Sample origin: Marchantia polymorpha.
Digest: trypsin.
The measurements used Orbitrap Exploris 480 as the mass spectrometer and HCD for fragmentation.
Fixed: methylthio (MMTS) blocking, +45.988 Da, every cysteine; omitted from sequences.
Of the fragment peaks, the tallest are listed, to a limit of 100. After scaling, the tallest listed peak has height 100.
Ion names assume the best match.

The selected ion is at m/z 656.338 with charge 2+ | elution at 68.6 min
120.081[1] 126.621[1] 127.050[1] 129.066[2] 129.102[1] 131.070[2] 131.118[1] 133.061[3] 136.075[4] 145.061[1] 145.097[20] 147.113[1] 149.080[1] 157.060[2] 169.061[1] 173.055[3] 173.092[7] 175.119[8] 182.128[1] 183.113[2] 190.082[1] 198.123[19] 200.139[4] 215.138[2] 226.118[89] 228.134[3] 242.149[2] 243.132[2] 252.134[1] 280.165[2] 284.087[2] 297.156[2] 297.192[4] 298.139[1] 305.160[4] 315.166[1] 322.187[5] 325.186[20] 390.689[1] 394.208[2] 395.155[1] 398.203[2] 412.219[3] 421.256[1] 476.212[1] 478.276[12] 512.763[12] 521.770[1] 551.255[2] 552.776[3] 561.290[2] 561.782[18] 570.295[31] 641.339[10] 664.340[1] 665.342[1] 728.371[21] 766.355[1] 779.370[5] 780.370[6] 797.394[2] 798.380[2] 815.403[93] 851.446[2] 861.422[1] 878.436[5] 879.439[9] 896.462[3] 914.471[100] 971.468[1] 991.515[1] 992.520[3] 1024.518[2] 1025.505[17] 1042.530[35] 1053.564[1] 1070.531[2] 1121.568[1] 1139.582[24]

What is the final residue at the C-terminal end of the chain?
Arginine (R)

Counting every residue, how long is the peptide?
Number of residues: 12.

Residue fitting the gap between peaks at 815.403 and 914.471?
Difference 99.068, in line with valine (V) (residue mass 99.068).

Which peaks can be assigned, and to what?
- 175.119: y1
- 322.187: y2
- 421.256: y3
- 478.276: y4
- 641.339: y5
- 728.371: y6
- 815.403: y7
- 914.471: y8
- 1042.530: y9
- 521.770: y9²⁺
- 1139.582: y10
- 570.295: y10²⁺
- 173.092: b2
- 398.203: b4
- 305.160: y2-NH3
- 797.394: y7-H2O
- 798.380: y7-NH3
- 896.462: y8-H2O
- 1024.518: y9-H2O
- 1025.505: y9-NH3
- 512.763: y9-H2O²⁺
- 1121.568: y10-H2O
- 561.290: y10-H2O²⁺
- 561.782: y10-NH3²⁺
- 252.134: b3-H2O
- 145.097: a2
- 242.149: a3
- 198.123: int. PQ-CO
- 200.139: int. QV-CO
- 226.118: int. PQ
- 228.134: int. QV
- 297.156: int. APQ
- 315.166: int. QVS
- 325.186: int. PQV
- 395.155: int. SSYG
- 412.219: int. PQVS
- 120.081: immonium F
- 136.075: immonium Y

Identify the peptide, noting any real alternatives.
TAPQVSSYGVFR
Conf.: 0.99

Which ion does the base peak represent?
Peak m/z 914.471 -> y8: the last 8 residues (VSSYGVFR), charge 1+.

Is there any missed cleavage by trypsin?
No.

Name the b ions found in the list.
b2 and b4.

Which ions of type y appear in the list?
y1, y2, y3, y4, y5, y6, y7, y8, y9 and y10.